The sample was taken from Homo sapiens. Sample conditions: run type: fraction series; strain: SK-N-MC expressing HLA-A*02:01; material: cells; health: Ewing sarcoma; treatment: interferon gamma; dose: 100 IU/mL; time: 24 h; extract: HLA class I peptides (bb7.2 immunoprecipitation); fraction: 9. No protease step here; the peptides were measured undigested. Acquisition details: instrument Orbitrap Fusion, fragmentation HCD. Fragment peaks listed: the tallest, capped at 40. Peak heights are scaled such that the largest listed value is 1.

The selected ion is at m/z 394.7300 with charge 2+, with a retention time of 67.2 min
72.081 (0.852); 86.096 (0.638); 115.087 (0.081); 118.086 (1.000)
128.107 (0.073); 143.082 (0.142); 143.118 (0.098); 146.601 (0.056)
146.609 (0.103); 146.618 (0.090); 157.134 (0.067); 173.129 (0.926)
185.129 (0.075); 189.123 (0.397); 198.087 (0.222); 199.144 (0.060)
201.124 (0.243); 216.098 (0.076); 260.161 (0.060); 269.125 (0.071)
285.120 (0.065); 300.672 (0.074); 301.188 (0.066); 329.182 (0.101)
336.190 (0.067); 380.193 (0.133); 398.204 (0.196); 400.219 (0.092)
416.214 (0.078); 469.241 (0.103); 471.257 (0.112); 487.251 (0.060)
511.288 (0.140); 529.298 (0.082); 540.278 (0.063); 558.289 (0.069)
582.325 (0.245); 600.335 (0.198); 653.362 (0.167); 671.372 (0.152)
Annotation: [(72.081, "immonium V"), (86.096, "immonium L/I"), (115.087, "internal AA-CO"), (118.086, "y1"), (143.082, "internal AA"), (157.134, "internal LA-CO"), (173.129, "internal VT-CO"), (185.129, "internal LA"), (189.123, "y2"), (198.087, "b2-H2O"), (201.124, "internal VT"), (216.098, "b2"), (260.161, "y3"), (329.182, "internal QVT"), (398.204, "b4-H2O"), (416.214, "b4"), (511.288, "b5-H2O"), (529.298, "b5"), (582.325, "b6-H2O"), (600.335, "b6"), (653.362, "b7-H2O"), (671.372, "b7")]
Peptide matches:
1. SQVTLAAV 35%
2. SIGSAIAAV 25%
3. AKTDLAAV 25%
More than one peptide fits the precursor and some of the fragments.